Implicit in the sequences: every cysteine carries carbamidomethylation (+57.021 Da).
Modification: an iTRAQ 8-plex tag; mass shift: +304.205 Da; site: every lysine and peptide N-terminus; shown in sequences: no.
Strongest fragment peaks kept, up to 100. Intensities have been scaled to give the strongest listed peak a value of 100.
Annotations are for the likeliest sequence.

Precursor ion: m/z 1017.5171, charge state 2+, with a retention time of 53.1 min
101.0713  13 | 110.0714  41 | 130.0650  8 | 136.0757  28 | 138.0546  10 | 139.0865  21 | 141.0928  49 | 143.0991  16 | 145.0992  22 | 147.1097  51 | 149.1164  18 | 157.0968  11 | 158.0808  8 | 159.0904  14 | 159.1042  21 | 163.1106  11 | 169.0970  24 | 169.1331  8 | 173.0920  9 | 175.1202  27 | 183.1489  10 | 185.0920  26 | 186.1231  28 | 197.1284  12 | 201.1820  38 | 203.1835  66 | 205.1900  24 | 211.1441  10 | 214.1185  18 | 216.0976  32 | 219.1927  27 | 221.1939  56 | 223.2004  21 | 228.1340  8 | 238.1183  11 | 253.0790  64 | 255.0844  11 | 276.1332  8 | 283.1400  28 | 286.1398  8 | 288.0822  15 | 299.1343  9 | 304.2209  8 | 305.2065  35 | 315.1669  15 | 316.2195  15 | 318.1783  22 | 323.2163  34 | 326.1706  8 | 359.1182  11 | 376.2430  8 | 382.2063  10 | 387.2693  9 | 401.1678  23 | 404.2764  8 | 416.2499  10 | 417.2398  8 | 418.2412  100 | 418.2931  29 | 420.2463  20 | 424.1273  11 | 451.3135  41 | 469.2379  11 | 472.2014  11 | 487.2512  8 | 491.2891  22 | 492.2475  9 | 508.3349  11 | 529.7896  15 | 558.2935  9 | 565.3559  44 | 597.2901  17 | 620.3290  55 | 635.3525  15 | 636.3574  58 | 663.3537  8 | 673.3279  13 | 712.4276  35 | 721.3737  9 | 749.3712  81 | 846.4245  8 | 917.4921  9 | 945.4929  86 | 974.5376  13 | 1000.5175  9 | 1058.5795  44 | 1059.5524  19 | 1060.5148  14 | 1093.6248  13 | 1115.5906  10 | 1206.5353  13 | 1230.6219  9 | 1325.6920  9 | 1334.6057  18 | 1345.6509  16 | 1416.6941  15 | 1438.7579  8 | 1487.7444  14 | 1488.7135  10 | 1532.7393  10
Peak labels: imm W (159.09) | b1 (491.29) | b2 (620.33) | a3 (721.37) | b3 (749.37) | b4 (846.42) | a5 (917.49) | b5 (945.49) | b6 (1058.58) | b7 (1115.59) | b8 (1230.62) | b9 (1345.65) | b10 (1416.69)
Assignment: WEEPVLGDDAATTNVI
Reliability: confident
Molecular formula: C83[13C]7H140N21[15N]O31 | Precursor error: -3.1 ppm | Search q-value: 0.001 | Organism: Penaeus vannamei | Observed mass: 2033.020 Da | Order not shown by the fragments: A11-I16

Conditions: Sample: Penaeus vannamei. Experimental condition: material: hepatopancreas; treatment: white spot syndrome virus infection; time: 12 h post infection. Peptides were produced with trypsin as the protease. Instrument = Q Exactive HF.